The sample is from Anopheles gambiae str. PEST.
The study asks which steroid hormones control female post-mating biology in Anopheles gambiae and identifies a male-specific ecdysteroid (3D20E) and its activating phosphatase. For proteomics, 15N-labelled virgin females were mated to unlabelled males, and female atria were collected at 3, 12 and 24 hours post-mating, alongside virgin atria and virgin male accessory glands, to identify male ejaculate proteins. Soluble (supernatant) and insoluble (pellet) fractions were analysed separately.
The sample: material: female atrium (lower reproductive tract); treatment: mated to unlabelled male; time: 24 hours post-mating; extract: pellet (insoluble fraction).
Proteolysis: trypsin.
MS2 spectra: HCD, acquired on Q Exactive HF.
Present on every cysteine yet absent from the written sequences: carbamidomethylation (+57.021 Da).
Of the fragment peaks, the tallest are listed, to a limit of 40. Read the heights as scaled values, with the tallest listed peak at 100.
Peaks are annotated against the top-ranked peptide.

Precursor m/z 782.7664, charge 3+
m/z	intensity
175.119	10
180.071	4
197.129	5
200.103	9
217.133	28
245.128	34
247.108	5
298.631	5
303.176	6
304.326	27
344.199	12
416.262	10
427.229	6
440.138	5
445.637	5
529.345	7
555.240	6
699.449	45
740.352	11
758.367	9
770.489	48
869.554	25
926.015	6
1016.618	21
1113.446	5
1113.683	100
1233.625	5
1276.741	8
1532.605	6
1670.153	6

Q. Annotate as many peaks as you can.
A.
175.12: y1
200.10: internal AQ
217.13: internal PF-CO
245.13: internal PF
303.18: y2
344.20: internal PFV
416.26: y3
529.35: y4
555.24: b6-NH3
699.45: y6
740.35: b8-H2O
758.37: b8
770.49: y7
869.55: y8
1016.62: y9
1113.68: y10
1233.63: b12
1276.74: y11

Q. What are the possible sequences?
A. QIGGTDVSIAQYPFVAGILLQR (99%)

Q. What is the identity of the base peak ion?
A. What appears at m/z 1113.683 is y10, namely the last 10 residues (PFVAGILLQR), charge 1+.

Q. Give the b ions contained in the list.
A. b8 and b12.

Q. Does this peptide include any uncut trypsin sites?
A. No missed sites.